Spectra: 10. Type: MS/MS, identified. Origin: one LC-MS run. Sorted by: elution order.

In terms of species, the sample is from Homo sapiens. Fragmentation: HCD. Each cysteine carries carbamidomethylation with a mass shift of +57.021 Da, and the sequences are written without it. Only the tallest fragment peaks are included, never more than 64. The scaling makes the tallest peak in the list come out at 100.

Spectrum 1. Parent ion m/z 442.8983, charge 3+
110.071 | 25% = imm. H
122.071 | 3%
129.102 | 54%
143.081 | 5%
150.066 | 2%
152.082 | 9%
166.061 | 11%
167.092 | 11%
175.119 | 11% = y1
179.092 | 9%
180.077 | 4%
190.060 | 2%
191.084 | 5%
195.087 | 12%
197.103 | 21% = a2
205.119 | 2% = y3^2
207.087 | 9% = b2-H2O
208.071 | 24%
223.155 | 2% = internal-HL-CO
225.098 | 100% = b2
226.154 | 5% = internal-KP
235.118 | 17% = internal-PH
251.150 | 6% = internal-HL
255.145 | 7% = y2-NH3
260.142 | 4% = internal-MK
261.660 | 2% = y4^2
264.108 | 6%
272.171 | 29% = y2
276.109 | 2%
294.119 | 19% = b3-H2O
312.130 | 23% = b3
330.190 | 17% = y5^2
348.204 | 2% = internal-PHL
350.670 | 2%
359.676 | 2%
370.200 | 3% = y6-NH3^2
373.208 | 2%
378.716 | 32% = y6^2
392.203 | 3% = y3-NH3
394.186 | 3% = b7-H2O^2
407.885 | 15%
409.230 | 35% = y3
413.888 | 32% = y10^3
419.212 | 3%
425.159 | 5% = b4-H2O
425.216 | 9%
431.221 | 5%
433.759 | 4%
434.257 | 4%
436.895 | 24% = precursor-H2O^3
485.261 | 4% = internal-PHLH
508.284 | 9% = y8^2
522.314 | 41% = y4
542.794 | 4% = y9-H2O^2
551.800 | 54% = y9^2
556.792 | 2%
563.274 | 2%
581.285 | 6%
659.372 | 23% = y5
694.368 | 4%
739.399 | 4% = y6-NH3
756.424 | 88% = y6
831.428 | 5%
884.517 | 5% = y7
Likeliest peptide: SHSMKPHLHPR
Confidence: almost certain, 99%

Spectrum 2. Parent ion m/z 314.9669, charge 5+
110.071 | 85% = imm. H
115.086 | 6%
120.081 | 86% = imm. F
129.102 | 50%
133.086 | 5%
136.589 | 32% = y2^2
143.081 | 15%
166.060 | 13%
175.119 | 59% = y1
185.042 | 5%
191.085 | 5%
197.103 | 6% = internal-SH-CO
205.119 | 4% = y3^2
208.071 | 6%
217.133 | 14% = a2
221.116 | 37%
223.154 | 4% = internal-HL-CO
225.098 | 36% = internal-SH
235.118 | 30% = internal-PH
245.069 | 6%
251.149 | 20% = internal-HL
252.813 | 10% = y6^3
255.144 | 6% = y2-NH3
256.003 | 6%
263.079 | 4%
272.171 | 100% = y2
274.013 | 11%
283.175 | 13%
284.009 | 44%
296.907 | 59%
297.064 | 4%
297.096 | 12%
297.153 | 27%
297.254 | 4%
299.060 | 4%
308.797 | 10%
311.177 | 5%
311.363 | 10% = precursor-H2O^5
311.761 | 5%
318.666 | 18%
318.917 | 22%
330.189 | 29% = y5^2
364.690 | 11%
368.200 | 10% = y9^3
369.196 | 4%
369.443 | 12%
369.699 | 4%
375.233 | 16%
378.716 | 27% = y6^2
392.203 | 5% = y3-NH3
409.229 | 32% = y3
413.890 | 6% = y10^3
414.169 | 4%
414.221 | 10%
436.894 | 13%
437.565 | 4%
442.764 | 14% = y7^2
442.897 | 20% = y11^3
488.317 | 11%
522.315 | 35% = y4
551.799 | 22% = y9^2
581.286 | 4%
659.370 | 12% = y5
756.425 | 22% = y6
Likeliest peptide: PFSHSMKPHLHPR
Confidence: almost certain, 99%

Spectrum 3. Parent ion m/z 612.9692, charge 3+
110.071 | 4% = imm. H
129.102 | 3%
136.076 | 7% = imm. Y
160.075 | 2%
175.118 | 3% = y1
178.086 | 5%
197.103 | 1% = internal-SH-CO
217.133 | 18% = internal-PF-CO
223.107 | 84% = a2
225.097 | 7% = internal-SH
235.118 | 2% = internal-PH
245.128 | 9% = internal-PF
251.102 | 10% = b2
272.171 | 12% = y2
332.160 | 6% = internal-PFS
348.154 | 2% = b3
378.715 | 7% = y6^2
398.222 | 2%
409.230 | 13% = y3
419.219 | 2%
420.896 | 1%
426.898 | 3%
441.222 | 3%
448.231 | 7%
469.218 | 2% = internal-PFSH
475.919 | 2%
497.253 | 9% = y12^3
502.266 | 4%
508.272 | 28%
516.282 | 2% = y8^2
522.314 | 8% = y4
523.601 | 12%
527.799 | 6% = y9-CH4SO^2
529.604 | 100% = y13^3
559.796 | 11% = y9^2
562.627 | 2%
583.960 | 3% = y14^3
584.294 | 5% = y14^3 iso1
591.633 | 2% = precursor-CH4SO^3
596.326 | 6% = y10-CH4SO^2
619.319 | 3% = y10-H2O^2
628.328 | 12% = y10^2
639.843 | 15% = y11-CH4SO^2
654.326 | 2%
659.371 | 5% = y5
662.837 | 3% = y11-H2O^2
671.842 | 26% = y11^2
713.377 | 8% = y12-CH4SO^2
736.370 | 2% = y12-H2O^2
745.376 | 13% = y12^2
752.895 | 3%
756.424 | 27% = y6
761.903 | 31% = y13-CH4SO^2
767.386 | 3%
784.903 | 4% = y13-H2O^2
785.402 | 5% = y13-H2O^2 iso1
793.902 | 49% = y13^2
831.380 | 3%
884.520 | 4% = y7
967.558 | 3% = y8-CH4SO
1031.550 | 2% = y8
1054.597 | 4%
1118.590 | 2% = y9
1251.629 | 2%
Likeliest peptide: SYPFSHSM[Oxidation]KPHLHPR
Confidence: almost certain, 99%

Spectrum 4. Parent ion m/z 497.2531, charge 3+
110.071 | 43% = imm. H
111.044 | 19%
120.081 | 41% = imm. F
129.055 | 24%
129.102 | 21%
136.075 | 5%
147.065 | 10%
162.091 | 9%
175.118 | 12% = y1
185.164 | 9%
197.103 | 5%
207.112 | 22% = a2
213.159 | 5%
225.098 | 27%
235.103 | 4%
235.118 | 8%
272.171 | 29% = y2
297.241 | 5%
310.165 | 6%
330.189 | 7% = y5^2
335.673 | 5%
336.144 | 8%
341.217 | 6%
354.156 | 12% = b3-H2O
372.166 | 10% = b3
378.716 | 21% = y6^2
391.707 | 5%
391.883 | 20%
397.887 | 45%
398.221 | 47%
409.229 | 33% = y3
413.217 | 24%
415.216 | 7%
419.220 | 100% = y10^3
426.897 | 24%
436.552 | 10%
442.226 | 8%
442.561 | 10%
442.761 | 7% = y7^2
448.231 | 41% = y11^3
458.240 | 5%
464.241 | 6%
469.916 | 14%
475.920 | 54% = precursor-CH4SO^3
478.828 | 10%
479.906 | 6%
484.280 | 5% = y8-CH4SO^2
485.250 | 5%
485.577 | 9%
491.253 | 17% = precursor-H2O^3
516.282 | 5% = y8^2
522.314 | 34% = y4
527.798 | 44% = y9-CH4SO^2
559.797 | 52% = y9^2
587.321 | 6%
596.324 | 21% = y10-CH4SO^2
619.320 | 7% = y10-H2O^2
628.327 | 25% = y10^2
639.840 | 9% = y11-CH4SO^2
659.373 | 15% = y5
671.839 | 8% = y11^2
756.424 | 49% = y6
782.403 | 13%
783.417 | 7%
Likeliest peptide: FSHSM[Oxidation]KPHLHPR
Confidence: almost certain, 99%

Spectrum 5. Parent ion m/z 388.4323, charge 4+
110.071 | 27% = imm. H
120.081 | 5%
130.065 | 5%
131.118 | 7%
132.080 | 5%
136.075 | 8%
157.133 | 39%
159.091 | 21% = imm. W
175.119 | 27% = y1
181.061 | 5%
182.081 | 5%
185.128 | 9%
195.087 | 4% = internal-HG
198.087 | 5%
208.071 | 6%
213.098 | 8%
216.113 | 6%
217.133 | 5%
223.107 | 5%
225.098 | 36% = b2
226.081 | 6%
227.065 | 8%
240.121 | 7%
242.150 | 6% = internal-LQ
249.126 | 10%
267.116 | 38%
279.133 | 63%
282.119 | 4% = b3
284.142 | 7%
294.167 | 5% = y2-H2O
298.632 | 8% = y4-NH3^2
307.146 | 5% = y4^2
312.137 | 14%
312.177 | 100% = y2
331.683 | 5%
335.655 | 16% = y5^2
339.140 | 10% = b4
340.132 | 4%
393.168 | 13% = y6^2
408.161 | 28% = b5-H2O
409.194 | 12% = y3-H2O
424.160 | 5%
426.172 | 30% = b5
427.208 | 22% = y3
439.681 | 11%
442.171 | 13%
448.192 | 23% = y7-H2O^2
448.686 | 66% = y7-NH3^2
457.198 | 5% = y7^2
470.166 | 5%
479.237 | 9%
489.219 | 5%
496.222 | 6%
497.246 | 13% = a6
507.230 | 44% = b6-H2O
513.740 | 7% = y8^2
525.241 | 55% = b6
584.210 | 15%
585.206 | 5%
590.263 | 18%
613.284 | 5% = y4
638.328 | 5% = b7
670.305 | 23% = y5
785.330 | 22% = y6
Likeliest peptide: SHGGSVLQDGWDHR
Confidence: almost certain, 99%

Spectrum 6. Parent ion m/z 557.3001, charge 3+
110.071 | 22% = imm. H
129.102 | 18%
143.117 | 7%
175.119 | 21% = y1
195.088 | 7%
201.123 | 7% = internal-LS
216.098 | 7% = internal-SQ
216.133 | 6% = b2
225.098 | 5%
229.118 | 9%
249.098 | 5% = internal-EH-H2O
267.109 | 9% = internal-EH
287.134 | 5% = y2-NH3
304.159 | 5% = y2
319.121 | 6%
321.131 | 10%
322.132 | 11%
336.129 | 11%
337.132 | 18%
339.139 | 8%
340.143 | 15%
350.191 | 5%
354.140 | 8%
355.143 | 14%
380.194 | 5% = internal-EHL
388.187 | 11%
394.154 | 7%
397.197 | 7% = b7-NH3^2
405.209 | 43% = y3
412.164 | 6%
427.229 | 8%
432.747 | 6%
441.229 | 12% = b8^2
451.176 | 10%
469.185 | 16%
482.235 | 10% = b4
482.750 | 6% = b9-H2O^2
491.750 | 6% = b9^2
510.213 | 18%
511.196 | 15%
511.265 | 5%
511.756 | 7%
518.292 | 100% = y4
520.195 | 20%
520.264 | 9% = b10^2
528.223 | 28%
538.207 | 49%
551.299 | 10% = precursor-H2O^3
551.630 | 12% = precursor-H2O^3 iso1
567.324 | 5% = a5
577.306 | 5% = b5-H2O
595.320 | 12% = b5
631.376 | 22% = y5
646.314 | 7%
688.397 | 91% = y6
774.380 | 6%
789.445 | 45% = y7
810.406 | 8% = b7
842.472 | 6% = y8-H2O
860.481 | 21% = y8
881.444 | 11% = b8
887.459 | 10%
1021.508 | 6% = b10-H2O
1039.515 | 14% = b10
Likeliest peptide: SKEHLSQATGILTER
Confidence: almost certain, 99%

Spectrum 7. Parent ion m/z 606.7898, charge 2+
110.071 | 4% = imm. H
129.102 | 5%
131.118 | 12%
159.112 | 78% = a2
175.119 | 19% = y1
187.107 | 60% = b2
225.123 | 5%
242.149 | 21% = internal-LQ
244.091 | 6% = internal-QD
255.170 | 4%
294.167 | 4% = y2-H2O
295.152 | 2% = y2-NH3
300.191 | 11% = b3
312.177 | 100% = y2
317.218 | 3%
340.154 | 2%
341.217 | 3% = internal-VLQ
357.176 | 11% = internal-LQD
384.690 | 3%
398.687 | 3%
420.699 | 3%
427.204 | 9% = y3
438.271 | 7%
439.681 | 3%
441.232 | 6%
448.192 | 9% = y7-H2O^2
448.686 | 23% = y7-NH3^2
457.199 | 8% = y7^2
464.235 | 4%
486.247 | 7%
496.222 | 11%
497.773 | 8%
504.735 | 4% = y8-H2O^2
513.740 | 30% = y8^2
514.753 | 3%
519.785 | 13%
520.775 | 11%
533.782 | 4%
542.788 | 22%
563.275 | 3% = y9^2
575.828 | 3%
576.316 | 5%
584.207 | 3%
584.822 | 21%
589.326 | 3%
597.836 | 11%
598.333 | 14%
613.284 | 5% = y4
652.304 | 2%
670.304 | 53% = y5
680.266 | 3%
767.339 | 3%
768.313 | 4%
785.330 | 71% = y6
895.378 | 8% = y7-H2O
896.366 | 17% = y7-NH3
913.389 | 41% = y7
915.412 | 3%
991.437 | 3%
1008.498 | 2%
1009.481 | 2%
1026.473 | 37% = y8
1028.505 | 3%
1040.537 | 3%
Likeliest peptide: SVLQDGWDHR
Confidence: almost certain, 99%

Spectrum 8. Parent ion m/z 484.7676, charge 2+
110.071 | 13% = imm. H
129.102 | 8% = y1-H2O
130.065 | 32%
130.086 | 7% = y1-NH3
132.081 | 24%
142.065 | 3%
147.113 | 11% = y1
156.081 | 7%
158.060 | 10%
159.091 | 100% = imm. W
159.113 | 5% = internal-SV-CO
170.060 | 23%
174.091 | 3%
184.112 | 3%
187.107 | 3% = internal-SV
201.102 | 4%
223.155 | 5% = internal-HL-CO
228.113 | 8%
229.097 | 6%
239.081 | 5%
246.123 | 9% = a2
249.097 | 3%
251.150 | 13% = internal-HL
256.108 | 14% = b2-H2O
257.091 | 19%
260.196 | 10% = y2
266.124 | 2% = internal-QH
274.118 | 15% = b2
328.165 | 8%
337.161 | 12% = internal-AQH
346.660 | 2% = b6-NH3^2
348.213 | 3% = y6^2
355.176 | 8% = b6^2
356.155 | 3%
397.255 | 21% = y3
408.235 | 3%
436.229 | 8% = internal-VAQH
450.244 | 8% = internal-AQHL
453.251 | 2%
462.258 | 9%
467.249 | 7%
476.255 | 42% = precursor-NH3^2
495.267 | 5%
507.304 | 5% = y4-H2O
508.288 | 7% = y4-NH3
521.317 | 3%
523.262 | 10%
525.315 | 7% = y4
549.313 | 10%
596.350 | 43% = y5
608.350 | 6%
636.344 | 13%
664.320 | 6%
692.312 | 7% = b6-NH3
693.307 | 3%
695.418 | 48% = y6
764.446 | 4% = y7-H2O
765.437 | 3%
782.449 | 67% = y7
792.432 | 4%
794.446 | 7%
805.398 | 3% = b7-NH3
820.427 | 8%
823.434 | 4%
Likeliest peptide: WSVAQHLK
Confidence: almost certain, 99%

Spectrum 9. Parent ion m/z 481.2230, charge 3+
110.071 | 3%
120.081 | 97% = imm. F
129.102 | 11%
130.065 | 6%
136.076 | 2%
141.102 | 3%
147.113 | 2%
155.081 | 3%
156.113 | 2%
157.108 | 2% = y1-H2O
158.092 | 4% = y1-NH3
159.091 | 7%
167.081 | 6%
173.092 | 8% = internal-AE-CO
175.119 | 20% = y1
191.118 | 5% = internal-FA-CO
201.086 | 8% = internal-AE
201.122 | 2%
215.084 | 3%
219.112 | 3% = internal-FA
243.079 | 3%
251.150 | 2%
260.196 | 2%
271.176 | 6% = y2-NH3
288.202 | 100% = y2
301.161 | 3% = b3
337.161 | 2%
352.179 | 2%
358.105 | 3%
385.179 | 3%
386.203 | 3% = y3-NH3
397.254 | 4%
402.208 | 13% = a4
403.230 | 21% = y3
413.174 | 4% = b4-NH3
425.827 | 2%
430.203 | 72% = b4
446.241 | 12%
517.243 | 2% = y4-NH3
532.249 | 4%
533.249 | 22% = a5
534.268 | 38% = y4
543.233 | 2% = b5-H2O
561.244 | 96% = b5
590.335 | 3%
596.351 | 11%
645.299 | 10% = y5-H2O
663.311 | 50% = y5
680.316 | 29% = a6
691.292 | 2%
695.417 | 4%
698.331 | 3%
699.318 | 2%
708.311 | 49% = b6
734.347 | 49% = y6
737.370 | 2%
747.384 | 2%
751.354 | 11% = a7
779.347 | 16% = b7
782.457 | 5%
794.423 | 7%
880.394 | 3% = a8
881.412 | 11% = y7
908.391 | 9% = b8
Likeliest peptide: RGSEMFAEMDLR
Confidence: almost certain, 99%

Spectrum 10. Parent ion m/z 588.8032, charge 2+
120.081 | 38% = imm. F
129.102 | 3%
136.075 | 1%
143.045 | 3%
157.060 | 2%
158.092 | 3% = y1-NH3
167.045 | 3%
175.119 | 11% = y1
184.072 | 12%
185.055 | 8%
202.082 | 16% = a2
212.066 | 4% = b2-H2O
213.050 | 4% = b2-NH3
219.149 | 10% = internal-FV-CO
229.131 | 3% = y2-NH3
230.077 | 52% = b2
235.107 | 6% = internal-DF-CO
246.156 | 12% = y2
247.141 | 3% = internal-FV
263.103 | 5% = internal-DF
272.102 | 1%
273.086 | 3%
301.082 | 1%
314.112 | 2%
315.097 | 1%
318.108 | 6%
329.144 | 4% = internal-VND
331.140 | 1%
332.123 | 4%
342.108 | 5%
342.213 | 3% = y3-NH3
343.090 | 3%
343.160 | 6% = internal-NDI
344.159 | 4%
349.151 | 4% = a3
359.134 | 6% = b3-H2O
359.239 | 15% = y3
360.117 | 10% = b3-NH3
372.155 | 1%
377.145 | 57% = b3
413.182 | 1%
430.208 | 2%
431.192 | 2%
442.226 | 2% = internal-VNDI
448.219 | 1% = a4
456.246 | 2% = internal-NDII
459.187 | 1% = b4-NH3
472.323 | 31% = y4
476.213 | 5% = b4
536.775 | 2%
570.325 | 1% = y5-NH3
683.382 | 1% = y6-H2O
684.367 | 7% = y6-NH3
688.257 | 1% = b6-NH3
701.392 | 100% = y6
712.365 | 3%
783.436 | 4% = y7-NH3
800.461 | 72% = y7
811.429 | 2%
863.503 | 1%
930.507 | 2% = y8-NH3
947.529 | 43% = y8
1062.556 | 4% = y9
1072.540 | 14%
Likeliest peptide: NDFVNDIIAR
Confidence: almost certain, 99%